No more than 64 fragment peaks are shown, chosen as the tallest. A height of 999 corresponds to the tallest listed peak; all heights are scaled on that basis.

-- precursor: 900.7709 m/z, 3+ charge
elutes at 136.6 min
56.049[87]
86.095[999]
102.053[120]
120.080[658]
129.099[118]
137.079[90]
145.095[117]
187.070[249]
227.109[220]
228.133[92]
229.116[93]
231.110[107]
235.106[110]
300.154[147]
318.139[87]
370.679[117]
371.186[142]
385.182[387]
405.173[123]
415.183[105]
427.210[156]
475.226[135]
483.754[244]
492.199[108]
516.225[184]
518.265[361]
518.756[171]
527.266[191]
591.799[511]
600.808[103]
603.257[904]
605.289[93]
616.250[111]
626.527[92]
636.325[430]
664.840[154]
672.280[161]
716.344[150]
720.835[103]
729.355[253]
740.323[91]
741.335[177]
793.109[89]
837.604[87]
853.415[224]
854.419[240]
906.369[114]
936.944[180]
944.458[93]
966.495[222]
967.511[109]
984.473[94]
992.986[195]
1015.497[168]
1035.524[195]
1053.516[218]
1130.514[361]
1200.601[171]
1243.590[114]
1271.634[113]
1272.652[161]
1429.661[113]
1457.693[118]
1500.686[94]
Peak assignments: 385.182 [y4], 516.225 [y5 +M], 603.257 [y6 +S], 716.344 [y7 +I], 944.458 [y9 +DL], 1015.497 [y10 +A], 1130.514 [y11 +D], 1243.590 [y12 +I], 1429.661 [y14 +GE], 1500.686 [y15 +A], 740.323 [b7], 853.415 [b8 +I], 427.210 [b8(2+)], 966.495 [b9 +L], 483.754 [b9(2+)], 1053.516 [b10 +S], 527.266 [b10(2+)], 1200.601 [b11 +F], 600.808 [b11(2+)], 1271.634 [b12 +A], 636.325 [b12(2+)], 664.840 [b13(2+) +G], 1457.693 [b14 +E], 729.355 [b14(2+)], 992.986 [b19(2+)], 1035.524 [b10-18], 518.265 [b10-18(2+)], 518.756 [b10-17(2+)], 591.799 [b11-18(2+)], 720.835 [b14-17(2+)], 984.473 [b19-17(2+)], 187.070 [GE internal], 229.116 [ID internal], 235.106 [SF internal], 300.154 [GEI internal], 405.173 [FAGE internal], 415.183 [GEID internal], 86.095 [Imm-L/I], 120.080 [Imm-F], 854.419 [b8 M+1]
Ranked matches:
#1 RGDPANEILSFAGEIDADLISMGTHA - near certain
Modified residues: none
Elemental formula: C115H182N32O41S
Error: +1.8 ppm
Backbone bonds with an ion: 15 of 25
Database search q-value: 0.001
Protein's organism: Haloferax mediterranei
Neutral mass: 2699.291 Da
Cleavage: one end was not made by the enzyme

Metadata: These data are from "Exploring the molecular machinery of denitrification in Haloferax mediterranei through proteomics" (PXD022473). Sampled organism(s): Haloferax mediterranei ATCC 33500. The sample: strain: R-4 (ATCC 33500); material: membrane fraction (detergent micelles); genotype: wild type; treatment: anaerobic with 50 mM nitrate (denitrifying); time: 6 days anaerobic incubation; medium: 20% salt water with 0.5% yeast extract; extract: Triton X-100 solubilised membrane proteins; method: reversed-phase peptide LC, positive ESI QTOF, Auto MS/MS. The sample was digested using trypsin. Ions fragmented via CID.